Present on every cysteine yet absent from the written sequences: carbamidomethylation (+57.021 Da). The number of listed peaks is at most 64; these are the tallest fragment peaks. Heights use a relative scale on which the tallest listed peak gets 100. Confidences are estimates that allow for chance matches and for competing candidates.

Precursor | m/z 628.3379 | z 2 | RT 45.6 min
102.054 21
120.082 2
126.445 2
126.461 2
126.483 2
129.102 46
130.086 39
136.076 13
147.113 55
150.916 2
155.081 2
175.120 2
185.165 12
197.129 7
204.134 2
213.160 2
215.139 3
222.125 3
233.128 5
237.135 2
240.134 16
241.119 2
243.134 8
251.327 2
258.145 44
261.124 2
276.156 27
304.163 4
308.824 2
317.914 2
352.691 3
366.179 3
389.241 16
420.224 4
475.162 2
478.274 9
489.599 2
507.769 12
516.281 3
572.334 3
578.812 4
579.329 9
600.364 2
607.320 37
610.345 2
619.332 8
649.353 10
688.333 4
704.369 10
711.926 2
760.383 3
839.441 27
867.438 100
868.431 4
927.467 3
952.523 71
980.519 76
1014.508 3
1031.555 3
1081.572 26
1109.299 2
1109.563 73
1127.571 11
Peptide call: [Gln->pyro-Glu]-QLPREPYLEK, 0.99
Bonds covered: 7 of 9 | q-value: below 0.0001 | Protein match: Uncharacterized protein (SMACR_02037, A0A8S8ZXK6) | Organism: Sordaria macrospora | Neutral mass: 1254.661 Da | Stretches of unproven order: Q1-L2, P3-R4
Explained peaks: 102.054 (imm(E)), 129.102 (y1-H2O), 130.086 (y1-NH3), 136.076 (imm(Y)), 147.113 (y1), 197.129 (a2), 215.139 (internal-LE-CO), 233.128 (internal-PY-CO), 243.134 (internal-LE), 258.145 (y2-H2O), 261.124 (internal-PY), 276.156 (y2), 304.163 (b5++), 352.691 (b6++), 389.241 (y3), 478.274 (b4), 507.769 (y8-NH3++), 516.281 (y8++), 579.329 (a5), 607.320 (b5), 619.332 (prec-H2O++), 649.353 (y5), 704.369 (b6), 760.383 (y6-H2O), 839.441 (a7), 867.438 (b7), 952.523 (a8), 980.519 (b8), 1031.555 (y8), 1081.572 (a9), 1109.563 (b9)

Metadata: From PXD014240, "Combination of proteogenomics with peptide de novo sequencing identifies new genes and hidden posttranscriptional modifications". Organism(s): Sordaria macrospora. Recorded for this sample: strain: R19027 (wild type); genotype: wild type; genome: PRJNA391581; material: mycelium; time: 7 days; medium: BMM liquid medium; method: trypsin digestion, pH 8. Digestion of the proteins employed trypsin.